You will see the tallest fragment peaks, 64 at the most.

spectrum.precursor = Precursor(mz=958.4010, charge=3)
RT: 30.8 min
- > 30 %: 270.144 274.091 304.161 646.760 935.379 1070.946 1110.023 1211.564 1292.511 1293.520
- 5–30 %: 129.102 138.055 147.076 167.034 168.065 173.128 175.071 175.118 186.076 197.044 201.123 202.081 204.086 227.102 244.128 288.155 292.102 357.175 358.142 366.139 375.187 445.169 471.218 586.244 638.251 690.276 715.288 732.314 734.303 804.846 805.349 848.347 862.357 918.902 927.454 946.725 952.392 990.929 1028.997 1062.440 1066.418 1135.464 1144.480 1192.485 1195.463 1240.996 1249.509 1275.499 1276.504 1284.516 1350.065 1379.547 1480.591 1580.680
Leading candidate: SSLSNNEC(cam)GSLDKTSPEMSNSNNDER via the M+1 peak (90%)
Elemental formula: C109H178N36O51S2 | Monoisotopic mass: 2871.1883 Da | Explained intensity: 75% | Bond coverage: 20 of 25 | Protein match: Telomere-associated protein RIF1 (RIF1, Q5UIP0) | Position in protein: 1148-1173 | Residues the ladder does not order: G9-S10, S21-D24
Marked peaks: y11+i (1293.520); y11(2+) (646.760); y2 (304.161); b3-H2O (270.144); y11 (1292.511); y8 (935.379); y19(2+) (1070.946); internal-PE (227.102); b2 (175.071); y9 (1066.418); y22(2+) (1249.509); y6 (734.303); y7 (848.347); y21(2+) (1192.485); b4 (375.187); y18(2+) (990.929); y15(2+) (862.357); b3 (288.155); y20(2+) (1135.464); y12 (1379.547); y1 (175.118); a2 (147.076); internal-SL (201.123); y19-NH3(2+) (1062.440); y14(2+)+i (805.349); y16(2+) (918.902); y23-NH3(2+) (1284.516); y14(2+) (804.846); b4-H2O (357.175); y13 (1480.591); internal-DK (244.128); internal-PEM (358.142); y22-NH3(2+) (1240.996); b15 (1580.680); y11-NH3(2+) (638.251); y12(2+) (690.276); b6-NH3 (586.244); internal-SL-CO (173.128); y10 (1195.463); internal-SN (202.081); b24-NH3(2+) (1276.504); b7-NH3 (715.288); b7 (732.314); b5-H2O (471.218); prec-NH3(3+) (952.392); internal-SNNE (445.169)

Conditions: Taxon: Homo sapiens. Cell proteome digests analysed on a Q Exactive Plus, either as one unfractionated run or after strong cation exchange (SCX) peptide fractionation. Cleaved with trypsin. MS/MS fragmentation: HCD.